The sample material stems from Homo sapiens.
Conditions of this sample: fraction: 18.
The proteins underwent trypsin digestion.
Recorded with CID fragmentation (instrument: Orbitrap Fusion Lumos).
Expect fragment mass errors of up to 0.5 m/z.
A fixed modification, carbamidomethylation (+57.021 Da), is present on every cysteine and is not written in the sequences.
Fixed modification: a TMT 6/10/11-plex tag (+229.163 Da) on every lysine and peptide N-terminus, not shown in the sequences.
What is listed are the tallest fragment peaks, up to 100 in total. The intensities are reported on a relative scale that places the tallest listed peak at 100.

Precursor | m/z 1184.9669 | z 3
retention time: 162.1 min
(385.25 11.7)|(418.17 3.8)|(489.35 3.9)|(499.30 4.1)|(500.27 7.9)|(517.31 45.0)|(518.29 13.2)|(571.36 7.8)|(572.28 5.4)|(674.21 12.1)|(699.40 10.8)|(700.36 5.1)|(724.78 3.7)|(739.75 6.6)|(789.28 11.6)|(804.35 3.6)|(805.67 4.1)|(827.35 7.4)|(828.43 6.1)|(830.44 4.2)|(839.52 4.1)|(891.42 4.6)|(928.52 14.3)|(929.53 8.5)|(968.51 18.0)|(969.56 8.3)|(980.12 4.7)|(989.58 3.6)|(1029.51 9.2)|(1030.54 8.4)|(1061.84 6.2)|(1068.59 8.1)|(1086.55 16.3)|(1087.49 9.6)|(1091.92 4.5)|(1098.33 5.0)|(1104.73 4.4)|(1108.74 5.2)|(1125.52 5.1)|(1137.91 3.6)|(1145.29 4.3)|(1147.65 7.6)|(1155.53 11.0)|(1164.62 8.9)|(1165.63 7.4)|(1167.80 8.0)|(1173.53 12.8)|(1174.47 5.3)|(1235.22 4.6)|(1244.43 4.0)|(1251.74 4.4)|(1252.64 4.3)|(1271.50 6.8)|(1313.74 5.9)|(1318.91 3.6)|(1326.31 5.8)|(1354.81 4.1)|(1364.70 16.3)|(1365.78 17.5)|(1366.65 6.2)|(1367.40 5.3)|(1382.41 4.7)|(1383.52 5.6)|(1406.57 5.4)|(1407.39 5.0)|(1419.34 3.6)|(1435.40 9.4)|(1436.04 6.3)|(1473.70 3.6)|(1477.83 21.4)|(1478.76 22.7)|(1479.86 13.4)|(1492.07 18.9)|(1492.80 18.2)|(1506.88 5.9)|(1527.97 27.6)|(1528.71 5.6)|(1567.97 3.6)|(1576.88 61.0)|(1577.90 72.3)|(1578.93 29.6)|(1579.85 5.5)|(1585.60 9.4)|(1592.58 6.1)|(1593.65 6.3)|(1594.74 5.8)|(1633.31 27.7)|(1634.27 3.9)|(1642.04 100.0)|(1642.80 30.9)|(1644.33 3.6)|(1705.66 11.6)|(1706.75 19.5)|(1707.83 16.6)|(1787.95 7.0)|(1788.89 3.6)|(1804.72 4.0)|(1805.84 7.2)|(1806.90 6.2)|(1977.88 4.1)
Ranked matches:
- TSVPPQEPVSIIVPIIYDMASGTTQQADIPR [0.99]
Mods: only the fixed ones
Molecular formula: C155[13C]4H259N38[15N]O50S
Calculated monoisotopic mass: 3551.8748 Da
Precursor mass error: +1.1 ppm
Cleavages seen: 17 of 30
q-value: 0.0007
Measured neutral mass: 3551.879 Da
Residues whose order the peaks leave open: T1-S2, P4-Q6, P8-V9, P14-A20, T24-Q25, I29-R31
Ions assigned: 385.25 -> y3; 500.27 -> y4; 571.36 -> y5; 699.40 -> y6; 928.52 -> y8; 1029.51 -> y9; 1086.55 -> y10; 1173.53 -> y11; 418.17 -> b2; 517.31 -> b3; 839.52 -> b6; 968.51 -> b7; 1164.62 -> b9; 1251.74 -> b10; 1364.70 -> b11; 1477.83 -> b12; 1576.88 -> b13; 1492.07 -> b26(2+); 1068.59 -> y10-H2O; 1473.70 -> y14-NH3; 499.30 -> b3-H2O; 1147.65 -> b9-NH3; 1354.81 -> b24-H2O(2+); 489.35 -> a3; 1155.53 -> y11-H2O or b19(2+); 518.29 -> b3 13C; 700.36 -> y6 13C; 929.53 -> y8 13C; 969.56 -> b7 13C; 1087.49 -> y10 13C; 1165.63 -> b9 13C; 1174.47 -> y11 13C; 1252.64 -> b10 13C; 1365.78 -> b11 13C; 1478.76 -> b12 13C; 1577.90 -> b13 13C